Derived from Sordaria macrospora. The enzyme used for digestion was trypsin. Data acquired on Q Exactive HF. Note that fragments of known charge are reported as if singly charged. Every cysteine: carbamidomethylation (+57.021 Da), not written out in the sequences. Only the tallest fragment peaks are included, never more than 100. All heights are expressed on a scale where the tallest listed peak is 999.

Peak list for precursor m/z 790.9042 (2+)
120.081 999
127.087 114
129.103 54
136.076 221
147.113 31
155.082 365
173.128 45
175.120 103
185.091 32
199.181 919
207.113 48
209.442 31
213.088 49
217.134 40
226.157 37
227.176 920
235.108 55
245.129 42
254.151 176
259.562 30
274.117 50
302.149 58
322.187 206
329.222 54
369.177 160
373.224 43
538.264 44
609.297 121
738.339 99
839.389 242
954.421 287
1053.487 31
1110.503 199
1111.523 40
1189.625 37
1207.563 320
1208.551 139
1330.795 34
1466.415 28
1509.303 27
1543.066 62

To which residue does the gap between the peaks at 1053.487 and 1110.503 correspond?
Spacing 57.016 -> glycine (G), residue mass 57.021.

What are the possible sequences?
ILFPGVDTEASEFR
How sure: secure

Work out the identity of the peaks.
120.081 [imm. F] | 127.087 [internal PG-CO] | 155.082 [internal PG] | 175.120 [y1] | 199.181 [a2] | 217.134 [internal FP-CO] | 227.176 [b2] | 245.129 [internal FP] | 254.151 [internal PGV] | 302.149 [internal FPG] | 322.187 [y2] | 369.177 [internal PGVD] | 538.264 [y4] | 609.297 [y5] | 738.339 [y6] | 839.389 [y7] | 954.421 [y8] | 1053.487 [y9] | 1110.503 [y10] | 1207.563 [y11]

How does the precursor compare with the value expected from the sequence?
The calculated m/z equals 790.9014; accordingly, the error equals +3.6 ppm.

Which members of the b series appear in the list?
b2.

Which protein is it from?
N-acetyltransferase domain-containing protein (SMACR_08145, A0A8S8ZEU4), residues 36 to 49.

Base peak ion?
At m/z 120.081: imm. F, corresponding to the immonium ion of phenylalanine.